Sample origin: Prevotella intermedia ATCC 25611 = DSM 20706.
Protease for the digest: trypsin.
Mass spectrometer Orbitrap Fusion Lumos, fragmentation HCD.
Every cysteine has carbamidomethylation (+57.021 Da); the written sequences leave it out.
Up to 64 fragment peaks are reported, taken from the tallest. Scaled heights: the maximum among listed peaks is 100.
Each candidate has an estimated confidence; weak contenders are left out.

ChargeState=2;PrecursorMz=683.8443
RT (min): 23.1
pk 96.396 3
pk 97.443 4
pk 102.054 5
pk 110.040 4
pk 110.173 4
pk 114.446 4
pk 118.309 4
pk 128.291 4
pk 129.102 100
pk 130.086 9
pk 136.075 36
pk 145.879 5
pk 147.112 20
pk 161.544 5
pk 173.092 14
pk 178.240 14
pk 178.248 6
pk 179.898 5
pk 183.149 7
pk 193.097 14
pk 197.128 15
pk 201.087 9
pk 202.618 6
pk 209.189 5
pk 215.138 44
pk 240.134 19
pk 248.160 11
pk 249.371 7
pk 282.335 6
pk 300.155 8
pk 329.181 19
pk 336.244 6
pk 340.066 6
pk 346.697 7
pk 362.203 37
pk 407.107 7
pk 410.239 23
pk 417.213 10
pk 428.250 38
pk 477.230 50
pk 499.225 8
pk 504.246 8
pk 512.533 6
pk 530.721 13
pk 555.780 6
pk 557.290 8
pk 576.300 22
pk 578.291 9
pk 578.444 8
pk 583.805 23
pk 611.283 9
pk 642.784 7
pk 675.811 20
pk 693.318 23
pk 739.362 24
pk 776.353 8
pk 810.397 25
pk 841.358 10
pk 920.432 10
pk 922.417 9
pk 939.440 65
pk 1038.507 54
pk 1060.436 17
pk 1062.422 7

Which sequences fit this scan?
AEKVEAYVDNTK [almost certain]

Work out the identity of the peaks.
immonium E = 102.054, y1-H2O = 129.102, y1-NH3 = 130.086, immonium Y = 136.075, y1 = 147.112, a2 = 173.092, b2 = 201.087, y2 = 248.160, internal VEA = 300.155, b3 = 329.181, y3 = 362.203, b4-H2O = 410.239, b4 = 428.250, y4 = 477.230, b5 = 557.290, y5 = 576.300, y10(2+) = 583.805, y6 = 739.362, y7 = 810.397, y8-NH3 = 922.417, y8 = 939.440, y9 = 1038.507